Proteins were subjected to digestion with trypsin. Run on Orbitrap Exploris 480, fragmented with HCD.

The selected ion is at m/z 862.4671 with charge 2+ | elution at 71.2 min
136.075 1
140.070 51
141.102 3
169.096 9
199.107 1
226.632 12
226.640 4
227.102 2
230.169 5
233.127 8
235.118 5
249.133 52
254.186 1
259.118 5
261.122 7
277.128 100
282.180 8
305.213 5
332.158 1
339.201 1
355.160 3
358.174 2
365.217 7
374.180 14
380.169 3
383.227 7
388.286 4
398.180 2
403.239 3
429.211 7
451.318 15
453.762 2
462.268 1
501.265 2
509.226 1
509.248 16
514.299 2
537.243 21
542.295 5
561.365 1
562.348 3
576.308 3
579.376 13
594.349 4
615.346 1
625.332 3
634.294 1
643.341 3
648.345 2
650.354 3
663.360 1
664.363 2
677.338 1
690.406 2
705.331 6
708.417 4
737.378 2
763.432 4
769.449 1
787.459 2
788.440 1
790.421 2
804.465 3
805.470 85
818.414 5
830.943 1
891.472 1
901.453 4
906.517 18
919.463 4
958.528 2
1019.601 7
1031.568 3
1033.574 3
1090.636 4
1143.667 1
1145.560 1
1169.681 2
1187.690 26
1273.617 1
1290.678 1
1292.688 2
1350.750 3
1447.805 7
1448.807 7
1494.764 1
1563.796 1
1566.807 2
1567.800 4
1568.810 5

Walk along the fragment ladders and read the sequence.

Precursor m/z 862.4671, charge 2+, neutral mass 1722.920 Da.

Start at 19.018 (water plus a proton) and follow the y series from the C-terminus:
y1 451.318: +432.300 = K(+304.21)
y2 579.376: +128.058 = Q
y3 708.417: +129.041 = E
y4 805.470: +97.053 = P
y5 906.517: +101.047 = T
y6 1019.601: +113.084 = L/I
y7 1090.636: +71.035 = A
y8 1187.690: +97.054 = P
y9 1350.750: +163.060 = Y
y10 1447.805: +97.055 = P
The whole peptide (MH+) lies 276.12 above the last y ion, matching a mass that would fit E + F

b ladder from the N-terminus, baseline proton = 1.007:
b1 140.070: +139.063 = P with the terminal +42.01
b2 277.128: +137.058 = H
b3 374.180: +97.052 = P
b4 537.243: +163.063 = Y
b5 634.294: +97.051 = P
b6 705.331: +71.037 = A
b7 818.414: +113.083 = L/I
b8 919.463: +101.049 = T
b10 1145.560: +226.097 = a mass that would fit E + P
b11 1273.617: +128.057 = Q
Whole peptide (MH+, less water) minus the last b ion: 432.30 = K(+304.21)

The peptide matched here is (ac)-PHPYPALTPEQK(tmtpro); its mass is calculated as 1722.927 Da. The mass differences alone cannot distinguish L from I.

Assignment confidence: secure
Assigned peaks:
immonium Y	136.075
b1	140.070
internal PA-CO	141.102
internal PA	169.096
internal TP	199.107
internal PE	227.102
internal PY-CO	233.127
internal HP	235.118
a2	249.133
b2-H2O	259.118
internal PY	261.122
b2	277.128
internal PAL	282.180
cleaved tag	305.213
internal YPA	332.158
internal PEQ	355.160
internal PYP	358.174
b3	374.180
internal PALT	383.227
internal HPY	398.180
internal PYPA	429.211
y1	451.318
a4	509.248
b4	537.243
internal PYPAL	542.295
y2-H2O	561.365
y2-NH3	562.348
y2	579.376
y8++	594.349
b5	634.294
internal PYPALT	643.341
a6	677.338
y3-H2O	690.406
b6	705.331
y3	708.417
y4-H2O	787.459
y4-NH3	788.440
a7	790.421
y4	805.470
b7	818.414
a8	891.472
b8-H2O	901.453
y5	906.517
b8	919.463
y6	1019.601
y7	1090.636
b10	1145.560
y8-H2O	1169.681
y8	1187.690
b11	1273.617
y9	1350.750
y10	1447.805
y10 isotope	1448.807